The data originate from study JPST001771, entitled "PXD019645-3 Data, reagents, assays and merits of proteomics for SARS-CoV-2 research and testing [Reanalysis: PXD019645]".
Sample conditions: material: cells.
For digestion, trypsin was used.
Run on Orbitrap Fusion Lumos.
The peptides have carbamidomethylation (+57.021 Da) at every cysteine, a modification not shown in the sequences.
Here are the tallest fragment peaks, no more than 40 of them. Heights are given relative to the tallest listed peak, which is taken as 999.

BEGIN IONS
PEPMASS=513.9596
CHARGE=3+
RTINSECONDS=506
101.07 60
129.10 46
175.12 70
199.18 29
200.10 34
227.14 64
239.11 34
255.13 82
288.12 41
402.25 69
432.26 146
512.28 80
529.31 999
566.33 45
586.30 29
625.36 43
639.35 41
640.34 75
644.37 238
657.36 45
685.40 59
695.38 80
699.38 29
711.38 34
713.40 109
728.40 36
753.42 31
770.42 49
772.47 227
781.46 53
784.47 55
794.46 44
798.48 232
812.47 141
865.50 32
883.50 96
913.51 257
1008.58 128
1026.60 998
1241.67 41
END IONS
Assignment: LLTHTFVAQPGLSR [99%]
Formula: C70H114N20O19 | Theoretical neutral mass: 1538.8569 Da | Error: +0.0 ppm | Share of listed intensity explained: 45% | Order not shown by the fragments: L1-T5, G11-S13
Fragment annotation: 175.12: y1, 432.26: y4, 529.31: y5, 657.36: y6, 728.40: y7, 566.33: b5, 713.40: b6, 812.47: b7, 883.50: b8, 639.35: y6-H2O, 640.34: y6-NH3, 711.38: y7-NH3, 695.38: b6-H2O, 794.46: b7-H2O, 865.50: b8-H2O, 199.18: a2, 685.40: a6, 784.47: a7, 200.10: AQ internal, 239.11: TH internal, 101.07: imm. Q